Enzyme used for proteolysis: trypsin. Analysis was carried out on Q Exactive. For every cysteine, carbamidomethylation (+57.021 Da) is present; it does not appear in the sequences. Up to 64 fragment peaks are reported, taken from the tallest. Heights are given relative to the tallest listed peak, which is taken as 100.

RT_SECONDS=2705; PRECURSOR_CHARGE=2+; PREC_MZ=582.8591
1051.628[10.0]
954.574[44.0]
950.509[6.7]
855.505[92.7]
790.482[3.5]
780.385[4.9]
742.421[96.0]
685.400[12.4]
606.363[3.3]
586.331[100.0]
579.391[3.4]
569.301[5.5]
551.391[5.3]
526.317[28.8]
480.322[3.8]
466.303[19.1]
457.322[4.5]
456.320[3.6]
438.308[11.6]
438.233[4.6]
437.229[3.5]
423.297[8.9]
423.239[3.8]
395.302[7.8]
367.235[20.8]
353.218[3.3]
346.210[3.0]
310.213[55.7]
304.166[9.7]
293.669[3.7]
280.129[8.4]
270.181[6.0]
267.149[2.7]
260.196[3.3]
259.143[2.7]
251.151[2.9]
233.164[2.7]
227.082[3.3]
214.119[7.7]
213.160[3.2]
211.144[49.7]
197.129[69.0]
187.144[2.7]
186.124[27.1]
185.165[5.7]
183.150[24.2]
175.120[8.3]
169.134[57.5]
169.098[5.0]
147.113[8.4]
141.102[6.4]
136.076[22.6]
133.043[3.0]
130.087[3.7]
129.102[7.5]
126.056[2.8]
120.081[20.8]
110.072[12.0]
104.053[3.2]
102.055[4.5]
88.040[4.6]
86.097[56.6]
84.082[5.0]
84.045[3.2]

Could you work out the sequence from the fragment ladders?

Since the precursor at m/z 582.8591 has charge 2+, its neutral mass is 1163.704 Da.

Start at 19.018 (water plus a proton) and follow the y series from the C-terminus:
y1 175.120: +156.102 = R
y? 586.331: +411.211 = a stretch that the mass alone does not identify
y? 685.400: +99.069 = V
y? 742.421: +57.021 = G
y? 855.505: +113.084 = L/I
y? 954.574: +99.069 = V
y? 1051.628: +97.054 = P
From: last y ion; to: whole peptide (MH+); difference: 113.08 = L/I

Take a proton (1.007) as the start and read the b series from the N-terminus:
b2 211.144: +210.137 = a gap that fits L/I + P (order open)
b3 310.213: +99.069 = V
b4 423.297: +113.084 = L/I
b5 480.322: +57.025 = G
b6 579.391: +99.069 = V

Result: LPVLGV{411.211}R, incomplete where a mass is shown. Leu and Ile weigh the same, so both are written L.

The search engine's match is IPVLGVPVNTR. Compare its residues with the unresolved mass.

PVNT accounts for the 411.211 gap (calc. 411.212).
The whole peptide comes to 1163.703 Da, against 1163.704 measured.

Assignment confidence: 99%
Fragment matches: 175.120 y1 | 586.331 y5 | 293.669 y5++ | 685.400 y6 | 742.421 y7 | 855.505 y8 | 954.574 y9 | 1051.628 y10 | 526.317 y10++ | 211.144 b2 | 310.213 b3 | 423.297 b4 | 480.322 b5 | 579.391 b6 | 259.143 y2-NH3 | 569.301 y5-NH3 | 183.150 a2 | 395.302 a4 | 551.391 a6 | 169.134 int PV-CO | 185.165 int VL-CO | 186.124 int VN-CO | 197.129 int PV | 213.160 int VL | 214.119 int VN | 270.181 int VLG | 353.218 int GVPV | 367.235 int PVLG | 466.303 int PVLGV | 86.097 imm(L/I)